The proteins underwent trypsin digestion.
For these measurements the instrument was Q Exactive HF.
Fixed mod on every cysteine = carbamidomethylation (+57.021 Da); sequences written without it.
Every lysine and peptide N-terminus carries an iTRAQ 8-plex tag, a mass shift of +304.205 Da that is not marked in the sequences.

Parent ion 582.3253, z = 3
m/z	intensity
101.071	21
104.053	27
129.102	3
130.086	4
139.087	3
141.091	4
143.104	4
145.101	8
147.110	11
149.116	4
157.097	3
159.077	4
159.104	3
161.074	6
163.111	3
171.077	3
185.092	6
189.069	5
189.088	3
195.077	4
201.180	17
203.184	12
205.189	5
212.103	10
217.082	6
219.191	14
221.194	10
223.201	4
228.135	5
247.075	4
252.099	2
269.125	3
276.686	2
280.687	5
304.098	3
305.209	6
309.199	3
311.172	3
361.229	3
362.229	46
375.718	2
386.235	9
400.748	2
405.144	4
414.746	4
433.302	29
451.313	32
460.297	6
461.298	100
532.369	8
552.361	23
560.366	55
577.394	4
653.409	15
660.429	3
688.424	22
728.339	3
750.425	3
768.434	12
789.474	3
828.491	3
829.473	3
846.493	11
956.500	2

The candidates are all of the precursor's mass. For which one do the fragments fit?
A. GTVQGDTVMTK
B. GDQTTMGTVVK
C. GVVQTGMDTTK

The peptide is GVVQTGMDTTK (C). The b and y ions that match come to 4 for A, 2 for B and 12 for C.

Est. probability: 0.99
Peak assignments: 101.071: Imm-Q | 104.053: Imm-M | 159.077: int(TG) | 161.074: int(GM-28) | 189.069: int(GM) | 217.082: int(DT) | 228.135: int(VQ) | 276.686: y2^2 | 305.209: tag ion | 362.229: b1 | 375.718: y4-18^2 | 405.144: int(TGMD) | 433.302: a2 | 451.313: y1 | 461.298: b2 | 532.369: a3 | 552.361: y2 | 560.366: b3 | 653.409: y3 | 660.429: a4 | 688.424: b4 | 750.425: y4-18 | 768.434: y4 | 789.474: b5 | 828.491: b6-18 | 829.473: b6-17 | 846.493: b6 | 956.500: y6